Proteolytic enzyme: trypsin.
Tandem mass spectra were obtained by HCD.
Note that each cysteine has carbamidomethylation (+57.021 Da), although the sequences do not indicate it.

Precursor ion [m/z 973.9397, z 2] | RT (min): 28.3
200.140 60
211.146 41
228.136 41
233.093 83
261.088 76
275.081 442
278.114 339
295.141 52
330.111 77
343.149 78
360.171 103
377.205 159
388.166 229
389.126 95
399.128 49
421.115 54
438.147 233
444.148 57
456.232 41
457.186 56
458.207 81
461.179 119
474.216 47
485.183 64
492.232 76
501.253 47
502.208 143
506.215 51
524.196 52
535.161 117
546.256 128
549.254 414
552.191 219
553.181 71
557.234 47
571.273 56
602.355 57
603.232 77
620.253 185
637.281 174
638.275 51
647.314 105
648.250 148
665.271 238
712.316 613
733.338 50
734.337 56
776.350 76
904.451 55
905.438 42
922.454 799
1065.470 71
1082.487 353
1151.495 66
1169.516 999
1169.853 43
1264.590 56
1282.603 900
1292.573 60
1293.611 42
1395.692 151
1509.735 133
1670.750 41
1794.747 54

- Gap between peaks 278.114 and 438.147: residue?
  It works out to 160.033, which fits cysteine (C) with carbamidomethylation (residue mass 160.031).

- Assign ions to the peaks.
  377.205 y3
492.232 y4
549.254 y5
712.316 y6
922.454 y8
1082.487 y9
1169.516 y10
1282.603 y11
1395.692 y12
1509.735 y13
278.114 b2
438.147 b3
552.191 b4
665.271 b5
474.216 y4-H2O
904.451 y8-H2O
905.438 y8-NH3
1065.470 y9-NH3
1151.495 y10-H2O
1264.590 y11-H2O
261.088 b2-NH3
421.115 b3-NH3
535.161 b4-NH3
648.250 b5-NH3
524.196 a4
637.281 a5
200.140 internal NI-CO
211.146 internal PI
228.136 internal NI
275.081 internal NC
388.166 internal CNI
389.126 internal NCN
458.207 internal ISCP
501.253 internal CNII
502.208 internal NCNI
546.256 internal PIYGD

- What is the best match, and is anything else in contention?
  YNCNIISCPIYGDTEK
Conf.: high

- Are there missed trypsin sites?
  No missed cleavages.

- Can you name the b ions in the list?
  b2, b3, b4 and b5.